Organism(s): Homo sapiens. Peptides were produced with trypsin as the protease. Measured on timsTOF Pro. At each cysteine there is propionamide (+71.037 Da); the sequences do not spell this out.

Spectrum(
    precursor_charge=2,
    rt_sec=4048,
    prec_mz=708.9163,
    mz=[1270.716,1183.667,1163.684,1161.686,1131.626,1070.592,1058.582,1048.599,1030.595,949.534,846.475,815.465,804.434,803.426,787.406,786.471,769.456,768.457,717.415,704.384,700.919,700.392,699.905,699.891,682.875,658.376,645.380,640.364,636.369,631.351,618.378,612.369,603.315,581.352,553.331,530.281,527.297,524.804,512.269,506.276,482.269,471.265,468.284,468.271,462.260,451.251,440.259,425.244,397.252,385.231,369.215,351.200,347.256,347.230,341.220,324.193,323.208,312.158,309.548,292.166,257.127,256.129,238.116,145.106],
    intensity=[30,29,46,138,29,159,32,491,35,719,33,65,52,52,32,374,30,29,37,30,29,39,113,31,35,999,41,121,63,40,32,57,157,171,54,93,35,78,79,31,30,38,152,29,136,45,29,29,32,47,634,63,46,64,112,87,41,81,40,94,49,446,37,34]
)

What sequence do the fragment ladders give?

In neutral form, the 2+ precursor at m/z 708.9163 has a mass of 1415.818 Da.

y ions in order from the C-terminus, measured from water plus a proton (19.018):
y ion 347.230: +328.212 = an unresolved gap
y ion 462.260: +115.030 = D
y ion 658.376: +196.116 = possibly P + V (order not shown)
y ion 786.471: +128.095 = K
y ion 949.534: +163.063 = Y
y ion 1048.599: +99.065 = V
y ion 1161.686: +113.087 = L/I
Step from the final y ion to the whole peptide (MH+): 255.14 = an unresolved gap

The b ladder begins at 1.007 (a proton) and is read from the N-terminus:
b ion 256.129: +255.122 = an unresolved gap
b ion 369.215: +113.086 = L/I
b ion 468.284: +99.069 = V
b ion 631.351: +163.067 = Y
b ion 1070.592: +439.241 = an unresolved gap
b ion 1183.667: +113.075 = L/I
b ion 1270.716: +87.049 = S
Last b ion to MH+ minus water: 128.10 = K

Result: {255.122}LVYK{196.116}DLSK, incomplete where a mass is shown. Each L may be isoleucine.

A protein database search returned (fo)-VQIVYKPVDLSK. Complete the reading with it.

The gap of 255.122 is (fo)-VQ, calculated 255.122.
The gap of 196.116 is PV, calculated 196.121.
The whole peptide comes to 1415.802 Da, against 1415.818 measured.

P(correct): 0.85
Labelled peaks: 658.376 y6; 949.534 y8; 369.215 b3; 1048.599 y9; 256.129 b2; 786.471 y7; 581.352 y10^2; 1070.592 b9; 468.284 b4; 1161.686 y10; 462.260 y4; 640.364 y6-H2O; 699.905 precursor-H2O^2; 341.220 a3; 292.166 int. YK; 312.158 int. PVD; 524.804 y9^2; 347.230 y3; 636.369 y11-H2O^2; 351.200 b3-H2O; 385.231 y7-NH3^2; 451.251 b4-NH3; 645.380 y11^2; 631.351 b5; 700.392 precursor-NH3^2; 238.116 b2-H2O; 1030.595 y9-H2O; 1270.716 b11; 769.456 y7-NH3; 1183.667 b10; 768.457 y7-H2O